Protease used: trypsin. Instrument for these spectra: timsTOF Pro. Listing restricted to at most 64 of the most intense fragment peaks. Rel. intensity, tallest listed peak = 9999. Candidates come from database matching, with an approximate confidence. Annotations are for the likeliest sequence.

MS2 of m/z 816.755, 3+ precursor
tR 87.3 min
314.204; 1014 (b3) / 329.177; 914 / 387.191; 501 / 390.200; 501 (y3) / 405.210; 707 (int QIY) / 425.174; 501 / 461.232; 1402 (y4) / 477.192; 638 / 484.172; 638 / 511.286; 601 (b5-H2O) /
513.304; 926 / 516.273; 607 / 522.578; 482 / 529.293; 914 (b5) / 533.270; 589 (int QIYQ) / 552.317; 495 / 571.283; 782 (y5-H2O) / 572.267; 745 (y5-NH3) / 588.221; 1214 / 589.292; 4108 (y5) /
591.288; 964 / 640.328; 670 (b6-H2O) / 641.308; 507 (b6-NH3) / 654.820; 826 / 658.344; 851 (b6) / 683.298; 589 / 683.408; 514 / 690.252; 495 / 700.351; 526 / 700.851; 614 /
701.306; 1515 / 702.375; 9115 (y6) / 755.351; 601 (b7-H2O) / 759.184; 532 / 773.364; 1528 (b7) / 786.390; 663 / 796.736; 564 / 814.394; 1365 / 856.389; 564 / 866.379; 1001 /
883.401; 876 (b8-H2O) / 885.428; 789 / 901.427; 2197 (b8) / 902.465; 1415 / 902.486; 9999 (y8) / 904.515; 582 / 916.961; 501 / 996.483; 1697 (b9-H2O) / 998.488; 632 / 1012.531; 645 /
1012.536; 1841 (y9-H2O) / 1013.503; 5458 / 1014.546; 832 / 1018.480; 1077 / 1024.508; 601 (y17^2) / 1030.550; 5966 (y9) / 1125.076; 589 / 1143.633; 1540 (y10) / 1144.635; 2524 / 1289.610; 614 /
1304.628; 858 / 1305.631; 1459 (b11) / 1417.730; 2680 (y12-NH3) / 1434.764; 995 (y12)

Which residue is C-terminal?
K, lysine.

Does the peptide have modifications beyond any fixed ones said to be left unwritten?
No modification to report.

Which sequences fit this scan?
1. SILSQEDQIYQLQSILQANEK | 99%

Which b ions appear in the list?
b3, b5, b6, b7, b8 and b11.